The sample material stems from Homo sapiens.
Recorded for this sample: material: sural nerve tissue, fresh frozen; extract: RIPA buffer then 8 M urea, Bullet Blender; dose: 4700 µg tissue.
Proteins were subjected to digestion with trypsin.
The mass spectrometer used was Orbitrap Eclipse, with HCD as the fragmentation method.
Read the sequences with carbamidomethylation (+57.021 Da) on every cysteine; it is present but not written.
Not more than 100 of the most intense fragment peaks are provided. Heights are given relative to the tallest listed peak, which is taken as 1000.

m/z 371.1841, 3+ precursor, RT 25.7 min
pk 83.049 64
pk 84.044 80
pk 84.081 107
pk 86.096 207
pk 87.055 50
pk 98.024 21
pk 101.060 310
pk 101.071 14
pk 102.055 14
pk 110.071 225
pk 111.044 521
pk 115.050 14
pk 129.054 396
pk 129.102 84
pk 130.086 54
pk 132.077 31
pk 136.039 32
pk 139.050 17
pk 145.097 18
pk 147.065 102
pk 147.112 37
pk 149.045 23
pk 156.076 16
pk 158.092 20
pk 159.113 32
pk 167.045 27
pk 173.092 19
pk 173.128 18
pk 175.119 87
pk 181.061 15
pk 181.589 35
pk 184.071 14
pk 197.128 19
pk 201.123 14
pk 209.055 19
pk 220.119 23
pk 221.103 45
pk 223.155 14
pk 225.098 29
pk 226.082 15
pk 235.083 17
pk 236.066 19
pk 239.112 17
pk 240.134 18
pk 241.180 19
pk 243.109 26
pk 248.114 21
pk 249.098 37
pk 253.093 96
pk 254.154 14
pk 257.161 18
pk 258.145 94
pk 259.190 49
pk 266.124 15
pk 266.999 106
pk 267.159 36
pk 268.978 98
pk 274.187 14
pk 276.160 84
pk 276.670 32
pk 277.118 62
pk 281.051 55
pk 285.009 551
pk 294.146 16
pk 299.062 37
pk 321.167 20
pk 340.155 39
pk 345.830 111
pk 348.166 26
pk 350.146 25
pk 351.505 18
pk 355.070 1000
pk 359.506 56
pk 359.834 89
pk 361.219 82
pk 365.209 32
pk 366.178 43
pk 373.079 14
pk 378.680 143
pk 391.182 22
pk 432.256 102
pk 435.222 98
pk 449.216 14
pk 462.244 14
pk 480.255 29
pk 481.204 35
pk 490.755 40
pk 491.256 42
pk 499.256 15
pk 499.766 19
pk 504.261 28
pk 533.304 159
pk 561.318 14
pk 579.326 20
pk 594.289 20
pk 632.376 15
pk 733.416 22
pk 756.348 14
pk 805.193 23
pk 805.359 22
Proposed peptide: NQIDHIDEK (confident, 99%)
Mods: none; Monoisotopic mass: 1110.5306 Da; Error: -0.1 ppm; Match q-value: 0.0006; Taxon: Homo sapiens; Neutral mass: 1110.530 Da
What each peak is:
110.071 immonium H
86.096 immonium L/I
378.680 y6++
84.081 immonium K-NH3
435.222 y7++
258.145 y2-H2O+
129.102 y1-H2O+
276.160 y2+
84.044 immonium E-H2O
130.086 y1-NH3+
87.055 a1+
147.112 y1+
225.098 b2-H2O+
504.261 y4+
243.109 b2+
391.182 y3+
321.167 y5++
499.256 y8++
226.082 b2-NH3+
756.348 y6+
102.055 immonium E
101.071 immonium Q